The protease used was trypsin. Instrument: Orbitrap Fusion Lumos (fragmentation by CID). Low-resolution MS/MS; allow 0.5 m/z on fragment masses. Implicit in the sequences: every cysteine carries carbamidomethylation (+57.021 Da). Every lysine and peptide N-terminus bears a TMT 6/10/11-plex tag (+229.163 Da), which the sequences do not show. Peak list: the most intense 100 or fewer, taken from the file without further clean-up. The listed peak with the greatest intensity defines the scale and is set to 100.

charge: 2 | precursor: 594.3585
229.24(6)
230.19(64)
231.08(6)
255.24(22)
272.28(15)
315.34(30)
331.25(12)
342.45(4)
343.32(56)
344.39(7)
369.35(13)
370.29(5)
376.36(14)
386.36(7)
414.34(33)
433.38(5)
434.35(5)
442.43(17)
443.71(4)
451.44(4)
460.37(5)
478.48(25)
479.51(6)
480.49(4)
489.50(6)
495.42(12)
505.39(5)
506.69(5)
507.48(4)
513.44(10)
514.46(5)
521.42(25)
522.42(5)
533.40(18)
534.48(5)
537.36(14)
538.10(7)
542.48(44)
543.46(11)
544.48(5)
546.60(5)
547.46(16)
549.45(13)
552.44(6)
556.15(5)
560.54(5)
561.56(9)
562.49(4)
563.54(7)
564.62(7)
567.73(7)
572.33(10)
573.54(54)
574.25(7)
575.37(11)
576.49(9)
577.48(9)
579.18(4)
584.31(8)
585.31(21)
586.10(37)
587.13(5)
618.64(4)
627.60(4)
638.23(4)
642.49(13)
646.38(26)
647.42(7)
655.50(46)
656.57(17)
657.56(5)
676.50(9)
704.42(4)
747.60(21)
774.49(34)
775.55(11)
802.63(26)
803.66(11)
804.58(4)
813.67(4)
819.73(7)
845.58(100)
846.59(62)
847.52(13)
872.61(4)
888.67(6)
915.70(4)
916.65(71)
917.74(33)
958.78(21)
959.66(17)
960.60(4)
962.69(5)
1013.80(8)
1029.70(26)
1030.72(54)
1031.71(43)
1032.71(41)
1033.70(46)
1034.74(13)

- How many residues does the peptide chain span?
  Peptide length = 8 residues.

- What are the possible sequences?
  IAQIFNPR
Match confidence: confident
Other candidates: none

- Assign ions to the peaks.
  {"255.24": "y2-NH3", "272.28": "y2", "315.34": "a1", "343.32": "b1", "414.34": "b2", "533.40": "y4", "534.48": "y4 isotope", "542.48": "b3", "543.46": "b3 isotope", "585.31": "precursor-H2O 2+", "646.38": "y5", "647.42": "y5 isotope", "655.50": "b4", "656.57": "b4 isotope", "774.49": "y6", "775.55": "y6 isotope", "802.63": "b5", "803.66": "b5 isotope", "845.58": "y7", "846.59": "y7 isotope", "916.65": "b6", "917.74": "b6 isotope", "1013.80": "b7"}